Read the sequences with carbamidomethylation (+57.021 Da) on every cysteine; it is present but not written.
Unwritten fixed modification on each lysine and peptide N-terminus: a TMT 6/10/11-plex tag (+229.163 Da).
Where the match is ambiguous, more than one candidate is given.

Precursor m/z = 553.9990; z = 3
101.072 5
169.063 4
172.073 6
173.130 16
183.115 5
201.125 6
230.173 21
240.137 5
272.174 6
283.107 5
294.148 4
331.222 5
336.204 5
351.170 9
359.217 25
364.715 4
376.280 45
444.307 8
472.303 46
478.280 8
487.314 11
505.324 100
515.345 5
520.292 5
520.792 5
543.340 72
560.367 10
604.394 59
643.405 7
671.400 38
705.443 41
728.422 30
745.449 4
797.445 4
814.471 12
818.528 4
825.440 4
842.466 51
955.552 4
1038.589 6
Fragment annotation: 101.07 imm(Q), 172.07 internal-GN, 173.13 internal-TV-28, 183.12 internal-TV-18, 201.13 internal-TV, 230.17 tag ion, 331.22 a(1), 359.22 b(1), 376.28 y(1), 444.31 a(2), 472.30 b(2), 487.31 y(2)-18, 505.32 y(2), 515.35 a(3), 543.34 b(3), 604.39 y(3), 643.41 a(4), 671.40 b(4), 705.44 y(4), 728.42 b(5), 814.47 a(6), 818.53 y(5), 825.44 b(6)-17, 842.47 b(6), 955.55 b(7), 1038.59 b(8)-18
Leading candidate: EIAQGNLTVEK
ID confidence: 0.99
Calculated mass: 1658.9609 Da; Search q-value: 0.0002; Organism: Desulfitobacterium hafniense

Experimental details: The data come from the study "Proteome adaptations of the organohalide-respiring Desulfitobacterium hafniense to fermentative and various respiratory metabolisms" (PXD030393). Organism(s): Desulfitobacterium hafniense DCB-2. Sample conditions: strain: DCB-2; material: cells; extract: OFF-Gel peptide fraction; fraction: 02. Protease for the digest: trypsin. The instrument was Orbitrap Fusion Lumos, and the fragmentation method was HCD.